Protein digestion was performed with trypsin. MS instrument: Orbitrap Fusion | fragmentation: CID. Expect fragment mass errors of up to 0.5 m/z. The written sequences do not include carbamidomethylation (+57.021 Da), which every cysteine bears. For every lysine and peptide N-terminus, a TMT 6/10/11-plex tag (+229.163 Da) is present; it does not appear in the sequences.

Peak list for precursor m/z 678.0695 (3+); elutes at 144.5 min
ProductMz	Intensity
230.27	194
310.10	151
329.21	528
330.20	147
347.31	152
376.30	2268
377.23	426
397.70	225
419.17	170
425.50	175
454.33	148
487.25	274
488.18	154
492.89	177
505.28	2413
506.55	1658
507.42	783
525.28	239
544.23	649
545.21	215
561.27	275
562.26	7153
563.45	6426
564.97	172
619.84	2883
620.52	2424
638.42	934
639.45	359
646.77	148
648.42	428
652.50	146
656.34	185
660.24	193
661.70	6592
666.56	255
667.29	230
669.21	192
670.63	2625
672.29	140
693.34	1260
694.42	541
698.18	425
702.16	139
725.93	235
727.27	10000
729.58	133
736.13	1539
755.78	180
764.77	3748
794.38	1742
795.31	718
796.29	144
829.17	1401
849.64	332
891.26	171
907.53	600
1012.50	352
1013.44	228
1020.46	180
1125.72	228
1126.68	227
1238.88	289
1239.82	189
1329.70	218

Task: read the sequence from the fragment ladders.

Converting the precursor at m/z 678.0695 (3+) to neutral mass gives 2031.187 Da.

y series, C-terminal end first, starting from the mass of water plus a proton (19.018):
y1 376.30: +357.28 = K(+229.16)
y2 505.28: +128.98 = E
y3 562.26: +56.98 = G
y4 693.34: +131.08 = M
y5 794.38: +101.04 = T
y6 907.53: +113.15 = L/I
The whole peptide (MH+) lies 1124.66 above the last y ion, matching a stretch of undetermined residues

b ions, from the N-terminus, starting at a proton (1.007):
b1 329.21: +328.20 = V with the terminal +229.16
b3 525.28: +196.07 = a gap (could be P + V, in either order)
b4 638.42: +113.14 = L/I
b6 849.64: +211.22 = a gap (could be N + P, in either order)
b7 1012.50: +162.86 = Y
b8 1125.72: +113.22 = L/I
b9 1238.88: +113.16 = L/I

Putting the steps together: V(196.07 Da)L(211.22 Da)YLLTMGEK. This is not a full sequence. Leu and Ile weigh the same, so both are written L.

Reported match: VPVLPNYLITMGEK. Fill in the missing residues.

196.07 Da is PV, whose residues add up to 196.121.
211.22 Da is PN, whose residues add up to 211.096.
The peptide's calculated mass is 2031.184 Da.

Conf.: 99%
Ion assignments:
m/z 376.30: y1
m/z 505.28: y2
m/z 562.26: y3
m/z 693.34: y4
m/z 794.38: y5
m/z 397.70: y5++
m/z 907.53: y6
m/z 329.21: b1
m/z 525.28: b3
m/z 638.42: b4
m/z 849.64: b6
m/z 1012.50: b7
m/z 506.55: b7++
m/z 1125.72: b8
m/z 1238.88: b9
m/z 619.84: b9++
m/z 670.63: b10++
m/z 736.13: b11++
m/z 764.77: b12++
m/z 829.17: b13++
m/z 487.25: y2-H2O
m/z 544.23: y3-H2O
m/z 661.70: b10-H2O++
m/z 727.27: b11-H2O++
m/z 377.23: y1 isotope
m/z 545.21: y3-H2O isotope
m/z 639.45: b4 isotope
m/z 694.42: y4 isotope
m/z 795.31: y5 isotope
m/z 1013.44: b7 isotope
m/z 1239.82: b9 isotope